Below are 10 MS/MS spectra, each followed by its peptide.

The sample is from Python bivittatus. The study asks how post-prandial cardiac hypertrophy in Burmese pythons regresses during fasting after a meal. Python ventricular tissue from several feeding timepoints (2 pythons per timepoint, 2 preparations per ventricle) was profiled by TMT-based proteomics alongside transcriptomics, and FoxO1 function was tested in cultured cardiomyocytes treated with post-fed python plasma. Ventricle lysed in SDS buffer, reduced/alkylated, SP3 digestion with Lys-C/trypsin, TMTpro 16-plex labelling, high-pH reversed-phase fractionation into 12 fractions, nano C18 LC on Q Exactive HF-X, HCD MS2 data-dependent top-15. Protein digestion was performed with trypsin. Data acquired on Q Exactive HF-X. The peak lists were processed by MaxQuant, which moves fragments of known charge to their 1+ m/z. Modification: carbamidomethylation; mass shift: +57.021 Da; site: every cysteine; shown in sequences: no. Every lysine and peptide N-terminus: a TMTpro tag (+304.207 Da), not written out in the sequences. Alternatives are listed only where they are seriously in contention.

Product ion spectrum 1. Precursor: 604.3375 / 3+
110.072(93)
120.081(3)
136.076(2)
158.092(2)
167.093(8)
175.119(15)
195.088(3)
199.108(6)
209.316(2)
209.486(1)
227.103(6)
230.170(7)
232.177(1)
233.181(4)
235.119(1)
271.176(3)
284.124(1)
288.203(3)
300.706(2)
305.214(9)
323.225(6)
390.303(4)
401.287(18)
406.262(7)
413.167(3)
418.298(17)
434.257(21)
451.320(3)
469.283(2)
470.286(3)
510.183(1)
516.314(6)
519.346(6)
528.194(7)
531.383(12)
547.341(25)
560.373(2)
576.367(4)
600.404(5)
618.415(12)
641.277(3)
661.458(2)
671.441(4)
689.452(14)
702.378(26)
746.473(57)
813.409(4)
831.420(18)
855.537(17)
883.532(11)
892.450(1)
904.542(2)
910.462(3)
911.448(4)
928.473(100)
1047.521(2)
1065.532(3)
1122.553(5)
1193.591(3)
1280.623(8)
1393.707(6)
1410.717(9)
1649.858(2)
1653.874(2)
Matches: {"LLSAGHPEGEDIIR": "confident"}
Elemental formula: C73[13C]7H132N20[15N]2O25; Matched intensity: 83%; Cleavages seen: 12 of 13; Order taken from the database: G9-E10
Ion assignments:
  110.072 Imm-H
  158.092 y1-NH3
  167.093 internal-GH-CO
  175.119 y1
  195.088 internal-GH
  199.108 internal-PE-CO
  227.103 internal-PE
  235.119 internal-HP
  271.176 y2-NH3
  284.124 internal-PEG
  288.203 y2
  305.214 intact tag
  390.303 a1
  401.287 y3
  413.167 internal-PEGE
  418.298 b1
  516.314 y4
  528.194 internal-PEGED
  531.383 b2
  600.404 b3-H2O
  618.415 b3
  641.277 internal-PEGEDI
  661.458 a4
  671.441 b4-H2O
  689.452 b4
  702.378 y6
  746.473 b5
  813.409 y7-H2O
  831.420 y7
  855.537 a6
  883.532 b6
  910.462 y8-H2O
  911.448 y8-NH3
  928.473 y8
  1047.521 y9-H2O
  1065.532 y9
  1122.553 y10
  1193.591 y11
  1280.623 y12
  1393.707 y13
  1410.717 b11

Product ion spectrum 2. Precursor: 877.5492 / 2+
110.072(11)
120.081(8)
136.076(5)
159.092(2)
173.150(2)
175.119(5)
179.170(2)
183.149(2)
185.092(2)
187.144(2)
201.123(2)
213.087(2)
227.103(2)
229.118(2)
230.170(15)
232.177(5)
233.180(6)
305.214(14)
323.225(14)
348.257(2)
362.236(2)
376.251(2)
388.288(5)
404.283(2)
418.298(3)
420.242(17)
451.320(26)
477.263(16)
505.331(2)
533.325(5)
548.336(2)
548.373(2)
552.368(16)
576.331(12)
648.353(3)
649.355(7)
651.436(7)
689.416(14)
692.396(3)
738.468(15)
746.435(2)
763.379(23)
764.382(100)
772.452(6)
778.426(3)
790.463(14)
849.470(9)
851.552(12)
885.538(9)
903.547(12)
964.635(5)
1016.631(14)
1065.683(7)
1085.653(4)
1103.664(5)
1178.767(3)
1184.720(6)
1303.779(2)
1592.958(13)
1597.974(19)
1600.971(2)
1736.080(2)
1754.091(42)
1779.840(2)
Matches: {"GDVLTIISVTK": "confident"}
Elemental formula: C67[13C]14H142N14[15N]4O23; Matched intensity: 46%; Cleavages seen: 10 of 10; Order taken from the database: none
Ion assignments:
  305.214 intact tag
  362.236 b1
  451.320 y1
  477.263 b2
  548.336 a3
  552.368 y2
  576.331 b3
  651.436 y3
  689.416 b4
  738.468 y4
  772.452 b5-H2O
  790.463 b5
  851.552 y5
  885.538 b6-H2O
  903.547 b6
  964.635 y6
  1016.631 b7
  1065.683 y7
  1085.653 b8-H2O
  1103.664 b8
  1178.767 y8
  1184.720 b9-H2O
  1303.779 b10
  1754.091 prec

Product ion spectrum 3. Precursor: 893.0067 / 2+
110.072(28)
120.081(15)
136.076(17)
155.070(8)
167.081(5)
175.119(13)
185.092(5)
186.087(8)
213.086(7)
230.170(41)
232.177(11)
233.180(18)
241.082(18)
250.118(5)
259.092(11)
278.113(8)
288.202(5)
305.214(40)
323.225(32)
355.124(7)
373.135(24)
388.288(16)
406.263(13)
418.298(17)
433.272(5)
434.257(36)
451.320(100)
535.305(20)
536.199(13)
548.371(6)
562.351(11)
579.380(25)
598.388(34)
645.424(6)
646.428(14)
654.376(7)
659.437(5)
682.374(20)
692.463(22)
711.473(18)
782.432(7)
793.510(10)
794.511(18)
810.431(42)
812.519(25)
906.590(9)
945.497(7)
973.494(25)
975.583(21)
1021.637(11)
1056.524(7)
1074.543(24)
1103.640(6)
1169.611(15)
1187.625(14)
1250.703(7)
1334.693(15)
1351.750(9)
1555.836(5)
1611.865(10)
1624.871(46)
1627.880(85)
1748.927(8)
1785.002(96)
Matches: {"ETFQYTLFK": "confident"}
Elemental formula: C73[13C]14H131N13[15N]4O22; Matched intensity: 53%; Cleavages seen: 8 of 8; Order taken from the database: none
Ion assignments:
  120.081 Imm-F
  136.076 Imm-Y
  305.214 intact tag
  406.263 a1
  434.257 b1
  451.320 y1
  535.305 b2
  598.388 y2
  654.376 a3
  682.374 b3
  711.473 y3
  782.432 a4
  794.511 y4-H2O
  810.431 b4
  812.519 y4
  945.497 a5
  973.494 b5
  975.583 y5
  1056.524 b6-H2O
  1074.543 b6
  1103.640 y6
  1169.611 b7-H2O
  1187.625 b7
  1250.703 y7
  1334.693 b8
  1351.750 y8
  1785.002 prec

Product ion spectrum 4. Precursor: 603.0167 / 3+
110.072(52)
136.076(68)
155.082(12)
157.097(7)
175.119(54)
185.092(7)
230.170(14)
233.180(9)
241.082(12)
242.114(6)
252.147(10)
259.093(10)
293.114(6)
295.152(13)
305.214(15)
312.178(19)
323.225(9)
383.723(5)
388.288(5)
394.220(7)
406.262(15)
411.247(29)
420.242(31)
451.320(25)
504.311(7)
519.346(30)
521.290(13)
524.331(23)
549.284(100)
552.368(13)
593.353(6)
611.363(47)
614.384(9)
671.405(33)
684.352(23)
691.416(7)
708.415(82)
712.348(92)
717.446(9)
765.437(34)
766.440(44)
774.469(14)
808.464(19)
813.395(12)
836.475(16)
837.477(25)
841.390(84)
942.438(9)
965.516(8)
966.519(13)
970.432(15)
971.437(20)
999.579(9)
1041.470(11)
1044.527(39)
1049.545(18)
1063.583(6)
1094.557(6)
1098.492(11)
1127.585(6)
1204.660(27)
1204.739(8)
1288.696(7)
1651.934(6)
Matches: {"TLPTGPQHGYK": "confident"}
Elemental formula: C70[13C]14H133N17[15N]4O22; Matched intensity: 22%; Cleavages seen: 8 of 10; Order taken from the database: P3-T4, P6-Q7
Ion assignments:
  110.072 Imm-H
  136.076 Imm-Y
  305.214 intact tag
  406.262 b1
  451.320 y1
  519.346 b2
  614.384 y2
  671.405 y3
  717.446 b4
  774.469 b5
  808.464 y4
  999.579 b7
  1288.696 y9

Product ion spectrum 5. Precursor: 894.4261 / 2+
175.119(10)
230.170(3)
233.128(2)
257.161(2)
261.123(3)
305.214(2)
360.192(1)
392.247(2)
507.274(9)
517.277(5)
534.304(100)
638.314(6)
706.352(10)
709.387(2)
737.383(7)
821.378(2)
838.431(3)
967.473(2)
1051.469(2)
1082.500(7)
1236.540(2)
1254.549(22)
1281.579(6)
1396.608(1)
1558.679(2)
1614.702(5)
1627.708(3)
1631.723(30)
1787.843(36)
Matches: {"SDMVTEDGDPYVR": "confident"}
Elemental formula: C69[13C]7H119N17[15N]2O28S; Matched intensity: 85%; Cleavages seen: 9 of 12; Order taken from the database: G8-D9, P10-V12
Ion assignments:
  175.119 y1
  233.128 internal-PY-CO
  257.161 y2-NH3
  261.123 internal-PY
  305.214 intact tag
  360.192 internal-PYV
  392.247 b1
  507.274 b2
  517.277 y4-NH3
  534.304 y4
  638.314 b3
  706.352 y6
  709.387 a4
  737.383 b4
  821.378 y7
  838.431 b5
  967.473 b6
  1051.469 y9
  1082.500 b7
  1236.540 b9-H2O
  1254.549 b9
  1281.579 y11
  1396.608 y12
  1787.843 prec

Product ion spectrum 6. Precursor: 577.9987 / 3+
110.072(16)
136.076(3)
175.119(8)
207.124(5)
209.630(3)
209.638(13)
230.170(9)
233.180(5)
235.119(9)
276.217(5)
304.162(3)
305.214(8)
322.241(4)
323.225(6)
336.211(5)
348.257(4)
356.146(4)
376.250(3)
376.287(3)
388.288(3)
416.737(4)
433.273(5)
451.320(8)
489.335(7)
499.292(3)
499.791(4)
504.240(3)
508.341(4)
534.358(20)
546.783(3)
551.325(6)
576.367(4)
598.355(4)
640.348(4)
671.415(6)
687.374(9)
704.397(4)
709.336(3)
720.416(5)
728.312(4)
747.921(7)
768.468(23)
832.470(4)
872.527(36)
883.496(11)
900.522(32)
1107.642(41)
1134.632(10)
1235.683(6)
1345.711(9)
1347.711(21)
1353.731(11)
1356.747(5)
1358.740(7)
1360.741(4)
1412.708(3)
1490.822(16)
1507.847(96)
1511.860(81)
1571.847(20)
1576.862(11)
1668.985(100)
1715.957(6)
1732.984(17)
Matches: {"NREPVPHM(ox)K": "fairly confident"}
Elemental formula: C63[13C]14H128N18[15N]4O20S; Matched intensity: 24%; Cleavages seen: 5 of 8; Order taken from the database: N1-E3, P4-V5
Ion assignments:
  110.072 Imm-H
  305.214 intact tag
  416.737 y4^2
  451.320 y1
  499.292 b6^2
  534.358 y2-CH4SO
  598.355 y2
  671.415 y3-CH4SO
  687.374 b3-NH3
  704.397 b3
  768.468 y4-CH4SO
  832.470 y4
  872.527 a5
  883.496 b5-NH3
  900.522 b5
  1134.632 b7

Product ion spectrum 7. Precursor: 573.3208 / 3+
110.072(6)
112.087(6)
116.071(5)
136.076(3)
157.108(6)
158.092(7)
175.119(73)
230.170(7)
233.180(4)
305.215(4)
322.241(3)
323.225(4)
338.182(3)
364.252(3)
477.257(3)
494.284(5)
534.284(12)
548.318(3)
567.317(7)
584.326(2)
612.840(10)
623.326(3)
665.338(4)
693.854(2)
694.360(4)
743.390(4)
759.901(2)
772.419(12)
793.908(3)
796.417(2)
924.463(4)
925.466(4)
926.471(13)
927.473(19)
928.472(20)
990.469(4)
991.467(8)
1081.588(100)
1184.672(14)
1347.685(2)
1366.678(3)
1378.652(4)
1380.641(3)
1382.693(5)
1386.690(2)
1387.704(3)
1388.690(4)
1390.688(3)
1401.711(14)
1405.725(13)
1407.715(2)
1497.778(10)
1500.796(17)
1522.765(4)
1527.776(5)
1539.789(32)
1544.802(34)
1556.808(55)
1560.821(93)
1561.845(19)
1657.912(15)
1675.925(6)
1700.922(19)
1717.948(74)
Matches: {"NDKEEYRR": "confident"}
Elemental formula: C61[13C]14H122N18[15N]4O23; Matched intensity: 29%; Cleavages seen: 4 of 7; Order taken from the database: N1-D2, K3-E4, Y6-R7
Ion assignments:
  112.087 Imm-R-NH3
  136.076 Imm-Y
  157.108 y1-H2O
  158.092 y1-NH3
  175.119 y1
  305.215 intact tag
  477.257 y3-NH3
  494.284 y3
  534.284 b2
  548.318 b4^2
  567.317 prec-H2O^3
  584.326 y6-NH3^2
  612.840 b5^2
  623.326 y4
  772.419 b7^2
  1184.672 y6
  1717.948 prec

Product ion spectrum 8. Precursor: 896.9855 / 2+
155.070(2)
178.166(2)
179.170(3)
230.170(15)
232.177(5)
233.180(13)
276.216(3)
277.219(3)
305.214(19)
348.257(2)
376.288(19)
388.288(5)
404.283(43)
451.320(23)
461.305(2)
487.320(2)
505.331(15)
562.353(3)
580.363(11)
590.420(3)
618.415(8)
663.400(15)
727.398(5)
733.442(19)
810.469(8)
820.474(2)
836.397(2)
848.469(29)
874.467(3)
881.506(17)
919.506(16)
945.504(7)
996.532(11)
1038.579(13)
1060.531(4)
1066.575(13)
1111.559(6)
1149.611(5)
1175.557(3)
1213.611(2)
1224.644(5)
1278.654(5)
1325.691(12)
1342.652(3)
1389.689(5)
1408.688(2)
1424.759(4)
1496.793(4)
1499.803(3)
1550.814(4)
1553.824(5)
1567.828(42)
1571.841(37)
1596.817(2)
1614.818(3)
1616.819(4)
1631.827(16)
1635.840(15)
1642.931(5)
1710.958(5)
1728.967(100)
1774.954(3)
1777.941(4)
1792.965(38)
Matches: {"VTLDDAFM(ox)EK": "confident"}
Elemental formula: C67[13C]14H131N13[15N]4O25S; Matched intensity: 56%; Cleavages seen: 9 of 9; Order taken from the database: none
Ion assignments:
  305.214 intact tag
  376.288 a1
  404.283 b1
  451.320 y1
  487.320 b2-H2O
  505.331 b2
  562.353 y2-H2O
  580.363 y2
  590.420 a3
  618.415 b3
  663.400 y3-CH4SO
  727.398 y3
  733.442 b4
  810.469 y4-CH4SO
  820.474 a5
  848.469 b5
  874.467 y4
  881.506 y5-CH4SO
  919.506 b6
  945.504 y5
  996.532 y6-CH4SO
  1038.579 a7
  1060.531 y6
  1066.575 b7
  1111.559 y7-CH4SO
  1149.611 b8-CH4SO
  1175.557 y7
  1213.611 b8
  1224.644 y8-CH4SO
  1278.654 b9-CH4SO
  1325.691 y9-CH4SO
  1342.652 b9
  1389.689 y9
  1792.965 prec

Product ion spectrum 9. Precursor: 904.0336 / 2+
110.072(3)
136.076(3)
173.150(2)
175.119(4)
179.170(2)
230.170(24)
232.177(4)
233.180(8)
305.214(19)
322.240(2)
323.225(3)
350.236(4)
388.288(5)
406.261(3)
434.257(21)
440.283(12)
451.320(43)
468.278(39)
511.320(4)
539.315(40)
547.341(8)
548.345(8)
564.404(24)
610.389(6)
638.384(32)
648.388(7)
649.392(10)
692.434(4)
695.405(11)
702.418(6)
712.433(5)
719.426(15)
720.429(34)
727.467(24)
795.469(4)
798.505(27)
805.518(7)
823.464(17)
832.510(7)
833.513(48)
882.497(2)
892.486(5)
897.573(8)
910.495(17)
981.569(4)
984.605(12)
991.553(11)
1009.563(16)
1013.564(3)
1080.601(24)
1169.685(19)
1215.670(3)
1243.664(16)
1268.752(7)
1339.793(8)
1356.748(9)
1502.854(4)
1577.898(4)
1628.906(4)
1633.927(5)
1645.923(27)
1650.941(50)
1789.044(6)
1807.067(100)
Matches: {"YAVGQSVAYLK": "confident"}
Elemental formula: C72[13C]14H137N15[15N]4O22; Matched intensity: 62%; Cleavages seen: 10 of 10; Order taken from the database: none
Ion assignments:
  136.076 Imm-Y
  305.214 intact tag
  440.283 a1
  451.320 y1
  468.278 b1
  511.320 a2
  539.315 b2
  564.404 y2
  610.389 a3
  638.384 b3
  695.405 b4
  727.467 y3
  795.469 a5
  798.505 y4
  823.464 b5
  882.497 a6
  892.486 b6-H2O
  897.573 y5
  910.495 b6
  981.569 a7
  984.605 y6
  991.553 b7-H2O
  1009.563 b7
  1080.601 b8
  1169.685 y8
  1215.670 a9
  1243.664 b9
  1268.752 y9
  1339.793 y10
  1356.748 b10
  1807.067 prec

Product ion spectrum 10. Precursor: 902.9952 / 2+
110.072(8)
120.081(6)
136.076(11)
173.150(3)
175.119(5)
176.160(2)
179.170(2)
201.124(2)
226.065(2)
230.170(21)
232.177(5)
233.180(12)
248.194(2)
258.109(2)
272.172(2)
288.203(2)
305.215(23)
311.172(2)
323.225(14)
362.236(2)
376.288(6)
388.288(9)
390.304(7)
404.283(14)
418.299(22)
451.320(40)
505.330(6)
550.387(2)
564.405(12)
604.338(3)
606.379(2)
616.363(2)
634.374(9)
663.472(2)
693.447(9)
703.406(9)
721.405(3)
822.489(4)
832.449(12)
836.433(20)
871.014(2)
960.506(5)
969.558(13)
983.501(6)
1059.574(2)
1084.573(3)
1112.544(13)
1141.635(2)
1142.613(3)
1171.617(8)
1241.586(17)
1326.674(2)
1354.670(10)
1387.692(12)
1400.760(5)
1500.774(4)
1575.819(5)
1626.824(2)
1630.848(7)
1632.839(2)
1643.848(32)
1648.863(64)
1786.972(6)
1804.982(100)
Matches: {"LSESDFEELK": "confident"}
Elemental formula: C68[13C]14H131N13[15N]4O27; Matched intensity: 54%; Cleavages seen: 9 of 9; Order taken from the database: none
Ion assignments:
  120.081 Imm-F
  305.215 intact tag
  390.304 a1
  418.299 b1
  451.320 y1
  505.330 b2
  564.405 y2
  606.379 a3
  616.363 b3-H2O
  634.374 b3
  693.447 y3
  721.405 b4
  822.489 y4
  836.433 b5
  969.558 y5
  983.501 b6
  1112.544 b7
  1171.617 y7
  1241.586 b8
  1326.674 a9
  1354.670 b9
  1387.692 y9
  1804.982 prec